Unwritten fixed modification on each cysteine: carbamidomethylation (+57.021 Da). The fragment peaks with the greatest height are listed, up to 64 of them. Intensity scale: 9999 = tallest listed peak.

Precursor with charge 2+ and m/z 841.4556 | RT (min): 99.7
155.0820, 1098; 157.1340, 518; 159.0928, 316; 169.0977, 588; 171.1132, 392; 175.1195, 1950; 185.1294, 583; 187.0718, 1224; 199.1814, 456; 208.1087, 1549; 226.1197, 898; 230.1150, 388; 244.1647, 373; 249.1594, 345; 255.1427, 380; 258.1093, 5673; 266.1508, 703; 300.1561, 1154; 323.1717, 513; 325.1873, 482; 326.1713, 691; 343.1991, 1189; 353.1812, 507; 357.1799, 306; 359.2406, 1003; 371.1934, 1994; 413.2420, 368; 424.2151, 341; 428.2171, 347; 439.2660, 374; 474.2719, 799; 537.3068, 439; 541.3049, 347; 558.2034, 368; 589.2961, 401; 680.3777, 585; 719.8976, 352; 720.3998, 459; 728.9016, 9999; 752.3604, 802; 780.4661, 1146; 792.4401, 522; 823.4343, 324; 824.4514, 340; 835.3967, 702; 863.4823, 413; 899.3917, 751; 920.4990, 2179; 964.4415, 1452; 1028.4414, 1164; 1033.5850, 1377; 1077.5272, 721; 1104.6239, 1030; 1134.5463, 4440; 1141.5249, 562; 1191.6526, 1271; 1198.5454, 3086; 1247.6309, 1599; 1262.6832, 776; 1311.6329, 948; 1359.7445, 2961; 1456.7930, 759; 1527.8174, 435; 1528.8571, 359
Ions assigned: 175.1195 y1, 792.4401 y7, 863.4823 y8, 920.4990 y9, 1033.5850 y10, 1104.6239 y11, 1191.6526 y12, 1262.6832 y13, 1359.7445 y14, 680.3777 y14 2+, 1456.7930 y15, 728.9016 y15 2+, 155.0820 b2, 226.1197 b3, 323.1717 b4, 719.8976 y15-H2O 2+, 208.1087 b3-H2O, 157.1340 int. AL-CO, 169.0977 int. PA, 171.1132 int. LG, 185.1294 int. AL, 230.1150 int. ASA, 266.1508 int. PAP, 343.1991 int. ASAL, 353.1812 int. PPAS, 537.3068 int. PPASAL, 720.3998 y15-H2O 2+ M+1
Top candidate: GPAPPASALGAALQAAYR (confidence 99%)
Molecular formula: C75H120N22O22; Calculated mass: 1680.8948 Da; Explained intensity: 48%; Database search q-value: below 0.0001; Source protein: Protein transport protein Sec24A (A0A8R2R1M4); Species: Bombyx mori; Precursor neutral mass: 1680.897 Da; Residues the ladder does not order: G1-P2, A12-Y17
Apparently also in the isolation window: ADALLGLEM(ox)YDDAIR, 2+, precursor 841.41. Ions: 187.0718 b2, 258.1093 b3, 359.2406 y3, 371.1934 b4, 474.2719 y4, 589.2961 y5, 752.3604 y6, 899.3917 y7, 1028.4414 y8, 1141.5249 y9, 1198.5454 y10, 1311.6329 y11

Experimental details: The material is from Bombyx mori. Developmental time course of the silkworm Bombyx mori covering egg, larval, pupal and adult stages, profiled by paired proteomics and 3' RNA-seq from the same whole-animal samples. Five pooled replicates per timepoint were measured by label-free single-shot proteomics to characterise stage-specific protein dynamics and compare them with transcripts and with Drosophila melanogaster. The digestion used trypsin. The measurements used Orbitrap Exploris 480 as the mass spectrometer and HCD for fragmentation.